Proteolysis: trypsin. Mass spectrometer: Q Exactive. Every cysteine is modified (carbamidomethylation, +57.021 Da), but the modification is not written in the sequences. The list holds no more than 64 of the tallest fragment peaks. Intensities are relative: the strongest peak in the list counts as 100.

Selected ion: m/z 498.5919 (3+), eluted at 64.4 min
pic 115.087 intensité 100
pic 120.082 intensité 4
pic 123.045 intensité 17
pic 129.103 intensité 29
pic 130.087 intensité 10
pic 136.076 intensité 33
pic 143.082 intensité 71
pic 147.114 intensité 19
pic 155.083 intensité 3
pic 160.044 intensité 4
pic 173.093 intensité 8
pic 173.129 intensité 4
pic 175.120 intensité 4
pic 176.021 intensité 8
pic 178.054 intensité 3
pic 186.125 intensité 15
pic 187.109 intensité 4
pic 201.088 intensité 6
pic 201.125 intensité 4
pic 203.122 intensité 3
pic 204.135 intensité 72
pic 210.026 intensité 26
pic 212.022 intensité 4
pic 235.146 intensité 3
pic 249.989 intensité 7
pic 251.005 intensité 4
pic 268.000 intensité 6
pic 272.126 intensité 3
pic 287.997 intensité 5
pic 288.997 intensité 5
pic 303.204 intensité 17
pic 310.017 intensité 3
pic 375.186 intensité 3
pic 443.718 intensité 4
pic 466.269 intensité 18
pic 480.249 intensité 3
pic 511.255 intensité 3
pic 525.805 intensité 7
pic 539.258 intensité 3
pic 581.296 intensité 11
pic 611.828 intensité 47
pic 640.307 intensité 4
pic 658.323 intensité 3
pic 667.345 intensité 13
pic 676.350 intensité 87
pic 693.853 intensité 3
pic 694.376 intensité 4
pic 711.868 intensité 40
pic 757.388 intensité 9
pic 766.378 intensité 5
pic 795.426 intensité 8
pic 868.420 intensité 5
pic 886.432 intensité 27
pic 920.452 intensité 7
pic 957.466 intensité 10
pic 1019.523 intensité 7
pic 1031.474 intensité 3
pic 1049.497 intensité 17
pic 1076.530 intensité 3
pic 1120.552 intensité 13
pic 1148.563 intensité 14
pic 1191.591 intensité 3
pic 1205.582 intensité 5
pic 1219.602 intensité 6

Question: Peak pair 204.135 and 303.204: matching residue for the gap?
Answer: Measured gap 99.069 versus residue mass 99.068: a match to valine (V).

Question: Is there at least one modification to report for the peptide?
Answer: No modifications to list.

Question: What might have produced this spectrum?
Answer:
1. AAEGDRVTIDYVGK: secure, 99%

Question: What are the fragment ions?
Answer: 147.114 y1 | 204.135 y2 | 303.204 y3 | 466.269 y4 | 581.296 y5 | 694.376 y6 | 795.426 y7 | 525.805 y9^2 | 611.828 y11^2 | 676.350 y12^2 | 711.868 y13^2 | 143.082 b2 | 272.126 b3 | 129.103 y1-H2O | 130.087 y1-NH3 | 186.125 y2-H2O | 187.109 y2-NH3 | 667.345 y12-H2O^2 | 115.087 a2 | 173.093 internal AE-CO | 173.129 internal VT-CO | 201.088 internal AE | 201.125 internal VT | 136.076 Imm-Y

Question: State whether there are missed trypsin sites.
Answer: 1, on the C-terminal side of R6.